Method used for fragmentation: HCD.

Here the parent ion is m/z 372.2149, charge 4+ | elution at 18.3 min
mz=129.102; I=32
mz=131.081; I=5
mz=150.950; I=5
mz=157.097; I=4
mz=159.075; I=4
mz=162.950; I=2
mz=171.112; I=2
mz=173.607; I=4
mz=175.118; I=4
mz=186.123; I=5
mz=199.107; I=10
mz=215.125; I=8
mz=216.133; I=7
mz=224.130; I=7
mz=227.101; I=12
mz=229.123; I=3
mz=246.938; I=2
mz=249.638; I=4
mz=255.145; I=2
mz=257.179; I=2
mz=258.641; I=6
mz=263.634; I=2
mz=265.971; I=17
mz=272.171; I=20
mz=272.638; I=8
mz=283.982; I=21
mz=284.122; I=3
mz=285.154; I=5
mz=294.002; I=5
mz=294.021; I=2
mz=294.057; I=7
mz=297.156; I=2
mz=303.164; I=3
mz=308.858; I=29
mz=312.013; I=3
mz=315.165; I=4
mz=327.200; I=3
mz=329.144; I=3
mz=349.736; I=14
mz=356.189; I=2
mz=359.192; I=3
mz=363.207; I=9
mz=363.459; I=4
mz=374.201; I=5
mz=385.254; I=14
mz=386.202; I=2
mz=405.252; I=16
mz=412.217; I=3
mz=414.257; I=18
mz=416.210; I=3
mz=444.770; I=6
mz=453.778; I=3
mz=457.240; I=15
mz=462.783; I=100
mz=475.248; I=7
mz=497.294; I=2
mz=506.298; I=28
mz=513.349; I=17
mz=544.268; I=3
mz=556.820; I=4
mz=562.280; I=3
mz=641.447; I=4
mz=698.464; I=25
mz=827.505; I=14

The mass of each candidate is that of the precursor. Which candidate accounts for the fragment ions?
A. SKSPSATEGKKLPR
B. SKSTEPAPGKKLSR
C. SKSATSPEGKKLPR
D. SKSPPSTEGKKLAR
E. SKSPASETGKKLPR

C = SKSATSPEGKKLPR. Matched b and y ions per candidate: 12 for A, 3 for B, 19 for C, 3 for D and 10 for E.

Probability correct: 99%
Ion assignments:
int. SA-CO	131.081
int. SA	159.075
y1	175.118
int. GK	186.123
b2-NH3	199.107
b2	216.133
int. PE	227.101
b5-H2O++	229.123
y2-NH3	255.145
y4++	257.179
y2	272.171
b6-H2O++	272.638
int. PEG	284.122
b3-H2O	285.154
int. EGK-H2O	297.156
b3	303.164
y8+++	308.858
int. EGK	315.165
y6++	349.736
b4-H2O	356.189
b4	374.201
y3	385.254
y7-H2O++	405.252
int. PEGK	412.217
y7++	414.257
y8-H2O++	453.778
b5-H2O	457.240
y8++	462.783
b5	475.248
y9-H2O++	497.294
y9++	506.298
y4	513.349
b6-H2O	544.268
y10++	556.820
b6	562.280
y5	641.447
y6	698.464
y7	827.505